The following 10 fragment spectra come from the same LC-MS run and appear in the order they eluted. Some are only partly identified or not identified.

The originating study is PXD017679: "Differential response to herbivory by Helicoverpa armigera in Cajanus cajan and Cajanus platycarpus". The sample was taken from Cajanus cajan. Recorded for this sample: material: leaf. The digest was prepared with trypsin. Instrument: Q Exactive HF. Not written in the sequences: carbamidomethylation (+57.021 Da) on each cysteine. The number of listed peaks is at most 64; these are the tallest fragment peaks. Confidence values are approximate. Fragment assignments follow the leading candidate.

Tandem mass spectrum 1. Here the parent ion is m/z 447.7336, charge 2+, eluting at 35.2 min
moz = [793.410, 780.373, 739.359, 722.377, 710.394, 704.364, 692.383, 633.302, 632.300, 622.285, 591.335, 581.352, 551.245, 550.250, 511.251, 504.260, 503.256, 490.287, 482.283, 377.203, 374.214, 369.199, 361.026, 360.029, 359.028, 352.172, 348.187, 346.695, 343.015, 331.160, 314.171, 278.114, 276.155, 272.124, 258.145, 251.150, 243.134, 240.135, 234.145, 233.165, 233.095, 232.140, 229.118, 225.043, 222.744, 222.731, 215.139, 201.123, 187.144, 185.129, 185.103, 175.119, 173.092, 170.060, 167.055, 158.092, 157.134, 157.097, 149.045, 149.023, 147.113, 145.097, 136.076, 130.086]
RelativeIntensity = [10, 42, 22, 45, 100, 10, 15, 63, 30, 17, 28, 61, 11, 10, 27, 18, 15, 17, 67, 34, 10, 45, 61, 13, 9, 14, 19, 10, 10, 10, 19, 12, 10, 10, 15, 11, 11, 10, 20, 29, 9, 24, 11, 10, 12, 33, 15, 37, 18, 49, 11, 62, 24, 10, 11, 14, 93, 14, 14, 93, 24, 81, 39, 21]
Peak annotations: -
Sequence: unknown
Observed mass: 893.453 Da
A peptide near this m/z would explain some peaks: ALEVIHGR [z=2] - y1 (175.12) | b2 (185.13) | y2 (232.14) | b3 (314.17) | y3 (369.20) | y4 (482.28) | y5 (581.35) | y6 (710.39)

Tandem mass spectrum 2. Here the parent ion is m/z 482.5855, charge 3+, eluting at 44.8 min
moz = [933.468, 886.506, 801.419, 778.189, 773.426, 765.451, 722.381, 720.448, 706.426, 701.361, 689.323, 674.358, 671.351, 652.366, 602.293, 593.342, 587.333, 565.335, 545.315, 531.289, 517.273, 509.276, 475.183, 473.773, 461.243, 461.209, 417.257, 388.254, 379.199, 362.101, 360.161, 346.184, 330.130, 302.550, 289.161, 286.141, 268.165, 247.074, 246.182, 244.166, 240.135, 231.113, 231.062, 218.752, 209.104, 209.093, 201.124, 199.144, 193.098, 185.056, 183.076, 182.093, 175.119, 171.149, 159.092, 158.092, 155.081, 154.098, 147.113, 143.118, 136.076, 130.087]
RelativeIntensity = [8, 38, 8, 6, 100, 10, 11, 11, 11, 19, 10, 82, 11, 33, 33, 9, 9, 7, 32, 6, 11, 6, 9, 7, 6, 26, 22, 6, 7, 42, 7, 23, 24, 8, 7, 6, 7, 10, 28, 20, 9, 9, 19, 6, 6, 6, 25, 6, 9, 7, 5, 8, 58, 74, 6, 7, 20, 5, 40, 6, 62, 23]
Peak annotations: y1 +R (175.12) | y4 +GGK (417.26) | y5 +Q (545.32) | y6 +E (674.36) | y7 +V (773.43) | y8 +L (886.51) | y9(2+) +M (509.28) | b2 +VV (199.14) | y1-NH3 (158.09) | a2 (171.15) | internal VDD (330.13) | internal DML (360.16) | internal DDM (362.10) | internal DDML (475.18)
Sequence: VVDDMLVEQGGKR
Certainty: 99%
Mods: none | Precursor mass error: +0.2 ppm | Protein's organism: Cajanus cajan | Observed mass: 1444.735 Da

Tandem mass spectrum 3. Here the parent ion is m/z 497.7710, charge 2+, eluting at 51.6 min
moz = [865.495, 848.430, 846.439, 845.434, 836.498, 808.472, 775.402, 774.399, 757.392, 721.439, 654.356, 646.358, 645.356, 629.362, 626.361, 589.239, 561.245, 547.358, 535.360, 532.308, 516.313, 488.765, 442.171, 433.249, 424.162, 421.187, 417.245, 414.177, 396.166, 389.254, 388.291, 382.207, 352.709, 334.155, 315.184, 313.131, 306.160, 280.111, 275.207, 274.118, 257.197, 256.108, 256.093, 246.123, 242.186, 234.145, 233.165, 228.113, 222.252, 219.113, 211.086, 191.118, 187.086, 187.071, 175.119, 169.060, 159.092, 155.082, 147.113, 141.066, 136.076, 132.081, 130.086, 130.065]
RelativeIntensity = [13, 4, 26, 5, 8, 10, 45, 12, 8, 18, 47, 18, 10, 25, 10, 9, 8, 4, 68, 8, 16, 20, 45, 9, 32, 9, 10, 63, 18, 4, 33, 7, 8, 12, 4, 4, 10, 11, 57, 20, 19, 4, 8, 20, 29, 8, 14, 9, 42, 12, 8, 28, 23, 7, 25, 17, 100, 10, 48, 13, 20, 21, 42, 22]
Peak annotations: y1 +K (147.11) | y2 +K (275.21) | y3 +L (388.29) | y4 +F (535.36) | y5 +W (721.44) | y6 +S (808.47) | y7 +G (865.50) | y7(2+) (433.25) | b2 +EG (187.07) | b7 (848.43) | y1-NH3 (130.09) | y2-H2O (257.20) | y5-NH3(2+) (352.71) | b2-H2O (169.06) | b3-H2O (256.09) | b4-H2O (442.17) | b5-H2O (589.24) | parent-H2O(2+) (488.77) | internal FLK (389.25) | internal SWF (421.19) | Imm-W (159.09)
Sequence: EGSWFLKK
Certainty: 99%
Mods: none | Precursor mass error: -0.9 ppm | Protein's organism: Cajanus cajan | Observed mass: 993.527 Da

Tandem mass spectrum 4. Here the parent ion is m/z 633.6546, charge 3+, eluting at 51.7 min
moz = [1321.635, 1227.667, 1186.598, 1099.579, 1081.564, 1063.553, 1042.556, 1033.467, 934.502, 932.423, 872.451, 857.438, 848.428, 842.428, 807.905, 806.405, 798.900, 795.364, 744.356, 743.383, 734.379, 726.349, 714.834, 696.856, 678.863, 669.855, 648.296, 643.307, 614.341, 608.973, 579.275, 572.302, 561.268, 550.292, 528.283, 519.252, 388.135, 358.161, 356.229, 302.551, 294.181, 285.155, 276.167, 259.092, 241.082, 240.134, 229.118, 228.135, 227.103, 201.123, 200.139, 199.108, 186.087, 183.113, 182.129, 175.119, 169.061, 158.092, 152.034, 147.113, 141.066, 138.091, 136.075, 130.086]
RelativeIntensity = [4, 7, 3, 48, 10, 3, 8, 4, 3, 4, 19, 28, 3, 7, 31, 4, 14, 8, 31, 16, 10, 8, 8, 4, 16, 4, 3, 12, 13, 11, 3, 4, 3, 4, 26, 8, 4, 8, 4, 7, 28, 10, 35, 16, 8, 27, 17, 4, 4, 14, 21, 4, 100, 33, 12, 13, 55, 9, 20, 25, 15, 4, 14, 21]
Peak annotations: -
Sequence: no confident match
Observed mass: 1897.942 Da
A peptide near this m/z would explain some peaks: QVPEQNGLTHFEAGDTR [z=3] - y1 (175.12) | b2 (228.14) | y2 (276.17) | y5 (519.25) | y6 (648.30) | y7 (795.36) | y8 (932.42) | y9 (1033.47)

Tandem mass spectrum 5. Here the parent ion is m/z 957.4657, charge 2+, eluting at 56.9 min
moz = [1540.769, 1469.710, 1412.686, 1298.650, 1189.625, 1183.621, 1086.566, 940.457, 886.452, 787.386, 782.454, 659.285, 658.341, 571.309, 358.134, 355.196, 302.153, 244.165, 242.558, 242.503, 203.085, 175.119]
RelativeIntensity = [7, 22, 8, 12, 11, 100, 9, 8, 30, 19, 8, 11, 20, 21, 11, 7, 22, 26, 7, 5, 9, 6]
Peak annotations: -
Sequence: none found
Observed mass: 1912.917 Da

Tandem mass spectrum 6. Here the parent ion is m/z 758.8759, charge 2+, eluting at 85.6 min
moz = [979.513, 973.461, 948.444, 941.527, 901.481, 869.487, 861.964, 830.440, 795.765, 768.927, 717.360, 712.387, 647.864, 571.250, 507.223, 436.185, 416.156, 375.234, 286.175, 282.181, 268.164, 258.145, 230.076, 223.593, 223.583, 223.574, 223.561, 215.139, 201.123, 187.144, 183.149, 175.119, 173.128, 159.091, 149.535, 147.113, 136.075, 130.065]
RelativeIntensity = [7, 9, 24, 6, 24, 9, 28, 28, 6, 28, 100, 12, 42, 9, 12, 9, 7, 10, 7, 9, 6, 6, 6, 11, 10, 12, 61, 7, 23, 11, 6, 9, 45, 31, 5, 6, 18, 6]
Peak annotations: y1 +K (147.11) | y3 +CE (436.19) | y4 +A (507.22) | y6 +PL (717.36) | y7 +L (830.44) | y8 +A (901.48) | b2 +SI (201.12) | y2-H2O (258.15) | a2 (173.13) | internal ND (230.08) | internal ALP (282.18) | internal NDW (416.16) | internal PLACE (571.25) | Imm-W (159.09)
Sequence: SINDWALPLACEK
Certainty: 98%
Mods: only the fixed ones | Precursor mass error: -1.3 ppm | Protein's organism: Cajanus cajan | Observed mass: 1515.737 Da

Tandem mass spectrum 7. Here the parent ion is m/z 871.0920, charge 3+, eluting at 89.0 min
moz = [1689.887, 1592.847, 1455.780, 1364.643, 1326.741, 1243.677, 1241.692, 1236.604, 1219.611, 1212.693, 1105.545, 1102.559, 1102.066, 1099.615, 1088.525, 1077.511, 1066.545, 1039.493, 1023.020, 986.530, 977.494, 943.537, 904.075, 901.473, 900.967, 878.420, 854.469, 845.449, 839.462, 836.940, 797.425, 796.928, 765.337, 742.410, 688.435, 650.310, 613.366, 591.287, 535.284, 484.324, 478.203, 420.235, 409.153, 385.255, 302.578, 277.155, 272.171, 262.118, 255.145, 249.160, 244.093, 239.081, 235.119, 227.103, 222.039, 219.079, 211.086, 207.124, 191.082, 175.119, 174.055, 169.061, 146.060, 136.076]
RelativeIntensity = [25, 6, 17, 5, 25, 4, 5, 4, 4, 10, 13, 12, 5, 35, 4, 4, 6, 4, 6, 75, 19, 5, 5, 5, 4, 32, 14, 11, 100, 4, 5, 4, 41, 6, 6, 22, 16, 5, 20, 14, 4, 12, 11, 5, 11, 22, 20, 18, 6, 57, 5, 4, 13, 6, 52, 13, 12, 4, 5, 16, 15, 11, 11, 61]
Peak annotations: -
Sequence: unassigned
Observed mass: 2610.254 Da

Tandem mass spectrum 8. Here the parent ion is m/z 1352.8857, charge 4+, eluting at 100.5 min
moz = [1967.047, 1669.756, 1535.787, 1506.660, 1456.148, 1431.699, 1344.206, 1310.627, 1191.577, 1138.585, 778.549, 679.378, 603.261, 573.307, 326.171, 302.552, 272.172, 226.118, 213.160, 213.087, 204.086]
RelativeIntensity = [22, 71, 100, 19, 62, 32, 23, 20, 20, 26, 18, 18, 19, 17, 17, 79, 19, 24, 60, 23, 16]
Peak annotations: -
Sequence: unknown
Observed mass: 5407.514 Da

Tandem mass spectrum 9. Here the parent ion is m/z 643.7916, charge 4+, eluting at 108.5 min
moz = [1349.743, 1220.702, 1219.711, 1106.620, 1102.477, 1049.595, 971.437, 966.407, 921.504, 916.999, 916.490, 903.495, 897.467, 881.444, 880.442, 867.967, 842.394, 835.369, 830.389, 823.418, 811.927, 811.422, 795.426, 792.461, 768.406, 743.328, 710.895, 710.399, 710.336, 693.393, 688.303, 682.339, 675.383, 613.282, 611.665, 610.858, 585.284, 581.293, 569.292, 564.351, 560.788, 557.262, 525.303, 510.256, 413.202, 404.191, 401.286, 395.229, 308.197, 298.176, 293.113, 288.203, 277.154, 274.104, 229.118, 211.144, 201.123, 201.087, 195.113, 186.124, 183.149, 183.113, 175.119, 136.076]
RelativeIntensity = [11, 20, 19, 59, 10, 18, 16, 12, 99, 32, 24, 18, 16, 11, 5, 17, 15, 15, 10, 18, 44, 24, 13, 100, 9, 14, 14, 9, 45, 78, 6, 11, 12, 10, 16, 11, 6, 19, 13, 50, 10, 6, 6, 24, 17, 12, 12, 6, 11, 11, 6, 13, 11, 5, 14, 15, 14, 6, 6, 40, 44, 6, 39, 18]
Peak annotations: y1 +R (175.12) | y4 +NMH (557.26) | y6 +AD (743.33) | y7 +V (842.39) | y8 +E (971.44) | y9 +M (1102.48) | b6 (688.30) | b7 +F (835.37)
Sequence: STDRNNFM[Oxidation]VEFLMEVADNMHR
Certainty: 50%
Other possibilities: STDRNNFMVEFLM[Oxidation]EVADNMHR, 40%
Positional isomers that this scan does not fully resolve.
Protein's organism: Cajanus cajan | Observed mass: 2571.137 Da

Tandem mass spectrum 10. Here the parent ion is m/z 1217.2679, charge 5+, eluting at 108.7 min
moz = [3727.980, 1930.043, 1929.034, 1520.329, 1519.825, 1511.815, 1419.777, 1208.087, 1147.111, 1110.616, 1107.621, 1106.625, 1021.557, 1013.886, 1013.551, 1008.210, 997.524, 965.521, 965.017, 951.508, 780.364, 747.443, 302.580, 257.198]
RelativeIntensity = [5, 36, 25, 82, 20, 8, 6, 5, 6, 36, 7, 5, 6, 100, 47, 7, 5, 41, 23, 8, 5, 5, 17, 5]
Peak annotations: -
Sequence: none found
Observed mass: 6081.303 Da